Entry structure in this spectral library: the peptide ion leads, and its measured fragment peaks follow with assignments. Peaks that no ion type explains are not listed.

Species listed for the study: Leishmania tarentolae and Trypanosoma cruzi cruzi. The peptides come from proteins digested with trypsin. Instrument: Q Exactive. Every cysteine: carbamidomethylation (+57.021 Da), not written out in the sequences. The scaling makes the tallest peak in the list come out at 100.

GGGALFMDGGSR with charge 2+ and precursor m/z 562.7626
86.097 [69.2%] (L/I immonium)
120.081 [18.3%] (F immonium)
172.072 [35.6%] (b3)
175.119 [20.3%] (y1)
215.114 [58.1%] (a4)
243.109 [74.0%] (b4)
376.193 [23.4%] (y4)
491.220 [23.0%] (y5)
622.261 [66.2%] (y6)
769.331 [100.0%] (y7)
882.406 [34.6%] (y8)
Probability correct: 0.99